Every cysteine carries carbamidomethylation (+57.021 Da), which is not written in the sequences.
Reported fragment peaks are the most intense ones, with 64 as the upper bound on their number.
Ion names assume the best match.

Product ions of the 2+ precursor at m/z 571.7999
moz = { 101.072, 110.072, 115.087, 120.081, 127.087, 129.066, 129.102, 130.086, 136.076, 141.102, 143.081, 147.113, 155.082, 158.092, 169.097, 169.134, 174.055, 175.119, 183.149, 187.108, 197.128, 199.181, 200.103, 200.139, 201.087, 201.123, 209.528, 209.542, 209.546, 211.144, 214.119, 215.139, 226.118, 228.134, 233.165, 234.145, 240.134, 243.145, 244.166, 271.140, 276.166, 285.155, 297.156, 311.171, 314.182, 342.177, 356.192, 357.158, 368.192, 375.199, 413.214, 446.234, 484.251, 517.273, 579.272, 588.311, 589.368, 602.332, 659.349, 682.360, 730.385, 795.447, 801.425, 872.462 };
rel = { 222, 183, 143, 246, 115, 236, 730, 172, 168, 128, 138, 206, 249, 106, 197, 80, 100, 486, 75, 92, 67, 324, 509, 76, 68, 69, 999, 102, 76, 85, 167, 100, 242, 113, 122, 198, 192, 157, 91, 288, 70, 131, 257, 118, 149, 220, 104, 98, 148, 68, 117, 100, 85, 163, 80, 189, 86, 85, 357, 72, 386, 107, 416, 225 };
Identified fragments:
- 175.12: y1
- 375.20: y3
- 446.23: y4
- 517.27: y5
- 588.31: y6
- 659.35: y7
- 730.39: y8
- 801.43: y9
- 872.46: y10
- 129.07: b2
- 200.10: b3
- 271.14: b4
- 342.18: b5
- 413.21: b6
- 484.25: b7
- 158.09: y1-NH3
- 101.07: a2
- 243.15: a4
- 314.18: a5
- 214.12: internal AAA
- 285.16: internal AAAA
Best candidate: GAAAAAAAAAAAER, confident
PTMs: none; Formula: C46H79N17O17; Precursor mass error: +1.1 ppm; Explained intensity: 40%; Bond coverage: 11 of 13; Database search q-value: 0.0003

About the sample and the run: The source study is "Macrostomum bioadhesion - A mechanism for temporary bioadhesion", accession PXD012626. Source organism: Macrostomum lignano. Sample conditions: strain: DV1. The sample was digested using trypsin. Instrument: Q Exactive (fragmentation by HCD).